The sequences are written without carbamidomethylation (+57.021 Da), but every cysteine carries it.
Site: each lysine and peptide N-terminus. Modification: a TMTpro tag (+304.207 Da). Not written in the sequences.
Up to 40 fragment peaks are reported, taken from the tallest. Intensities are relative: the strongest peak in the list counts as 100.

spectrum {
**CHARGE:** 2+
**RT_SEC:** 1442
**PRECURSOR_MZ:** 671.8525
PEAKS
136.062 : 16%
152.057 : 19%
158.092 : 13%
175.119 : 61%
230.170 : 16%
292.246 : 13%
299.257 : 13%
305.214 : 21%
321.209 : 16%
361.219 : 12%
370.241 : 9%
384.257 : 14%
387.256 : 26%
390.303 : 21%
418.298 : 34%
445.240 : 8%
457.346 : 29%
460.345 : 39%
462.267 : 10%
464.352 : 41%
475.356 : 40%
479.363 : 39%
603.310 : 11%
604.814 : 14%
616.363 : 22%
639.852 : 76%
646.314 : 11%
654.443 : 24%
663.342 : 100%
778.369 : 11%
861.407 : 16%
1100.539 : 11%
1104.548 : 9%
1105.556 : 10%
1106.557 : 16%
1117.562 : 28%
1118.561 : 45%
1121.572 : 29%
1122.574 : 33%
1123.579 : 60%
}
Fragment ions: 175.119 (y1 +R), 361.219 (y3 +SV), 462.267 (y4 +T), 663.342 (y6 +NS), 778.369 (y7 +D), 418.298 (b1 +L), 158.092 (y1-17), 445.240 (y4-17), 646.314 (y6-17), 861.407 (y8-64), 616.363 (b3-64), 390.303 (a1), 639.852 (precursor-64^2), 305.214 (tag ion)
Candidate peptides:
1) LM(+15.99)DNSTSVR (almost certain, 99%)
Chemical formula: C48[13C]7H96N14[15N]2O20S
Calculated mass: 1341.6883 Da
Precursor mass error: +1.6 ppm
Backbone bonds with an ion: 6 of 8
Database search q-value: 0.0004
From protein: Nipped-B-like protein (Nipbl, Q6KCD5)
Position in protein: 1814-1822
Measured neutral mass: 1341.690 Da

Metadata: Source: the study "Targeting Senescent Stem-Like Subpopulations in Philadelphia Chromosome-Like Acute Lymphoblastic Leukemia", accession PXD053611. The biological source of the sample is Mus musculus. Experimental condition: run type: fraction series; material: leukemia cells from xenograft; health: CRLF2-rearranged Ph-like B-cell acute lymphoblastic leukemia; treatment: ruxolitinib in vivo; extract: TiO2 phosphopeptide enrichment; mixed channels: ruxolitinib 0, 3, 7, 28, 56 days in two xenograft models; fraction: 16. For digestion, trypsin was used. Mass spectrometer: Q Exactive HF. Fragmentation method: HCD.